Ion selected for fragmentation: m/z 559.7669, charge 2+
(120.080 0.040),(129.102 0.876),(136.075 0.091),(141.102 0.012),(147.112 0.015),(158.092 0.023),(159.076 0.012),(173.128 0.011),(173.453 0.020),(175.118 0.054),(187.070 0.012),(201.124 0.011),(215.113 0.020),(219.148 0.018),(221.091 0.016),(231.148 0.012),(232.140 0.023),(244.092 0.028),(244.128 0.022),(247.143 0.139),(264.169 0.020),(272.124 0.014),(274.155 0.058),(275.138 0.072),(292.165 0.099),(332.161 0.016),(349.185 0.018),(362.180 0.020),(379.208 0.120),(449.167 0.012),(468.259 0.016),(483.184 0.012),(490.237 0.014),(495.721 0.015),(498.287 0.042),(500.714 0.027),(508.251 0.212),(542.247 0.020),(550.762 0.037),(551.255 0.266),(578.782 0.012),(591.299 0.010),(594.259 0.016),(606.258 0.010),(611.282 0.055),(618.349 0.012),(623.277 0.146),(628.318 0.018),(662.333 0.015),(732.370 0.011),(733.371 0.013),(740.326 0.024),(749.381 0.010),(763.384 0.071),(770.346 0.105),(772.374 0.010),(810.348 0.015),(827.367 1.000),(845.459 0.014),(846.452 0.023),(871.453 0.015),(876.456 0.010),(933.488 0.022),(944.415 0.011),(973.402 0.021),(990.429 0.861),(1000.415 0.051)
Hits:
* KYGFDEFGR, probability 99%
PTMs: none
Formula: C52H71N13O15
Theoretical neutral mass: 1117.5193 Da
Mass error: -0.0 ppm
Bonds covered: 8 of 8
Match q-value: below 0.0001
Ions assigned: 175.12 is y1 +R, 232.14 is y2 +G, 379.21 is y3 +F, 508.25 is y4 +E, 623.28 is y5 +D, 770.35 is y6 +F, 827.37 is y7 +G, 990.43 is y8 +Y, 495.72 is y8++, 292.17 is b2 +KY, 349.19 is b3 +G, 611.28 is b5 +FD, 740.33 is b6 +E, 944.42 is b8 +FG, 158.09 is y1-NH3, 215.11 is y2-NH3, 362.18 is y3-NH3, 490.24 is y4-H2O, 810.35 is y7-NH3, 973.40 is y8-NH3, 274.16 is b2-H2O, 275.14 is b2-NH3, 332.16 is b3-NH3, 594.26 is b5-NH3, 264.17 is a2, 550.76 is prec-H2O++, 551.26 is prec-NH3++, 221.09 is int. YG, 449.17 is int. GFDE, 483.18 is int. YGFD, 120.08 is F immonium, 136.08 is Y immonium

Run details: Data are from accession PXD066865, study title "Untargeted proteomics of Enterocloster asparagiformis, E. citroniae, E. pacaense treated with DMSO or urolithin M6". Study of urolithin metabolism by gut Enterocloster species. Cultures of E. asparagiformis, E. citroniae and E. pacaense were treated with urolithin M6 or DMSO vehicle, and untargeted proteomics was used to find proteins induced by the urolithin, leading to a 10-hydroxy urolithin dehydroxylase operon (uxd). Experimental condition: material: cell lysate; treatment: vehicle (DMSO); time: 4 h. Cleaved with trypsin. Measured on Orbitrap Fusion.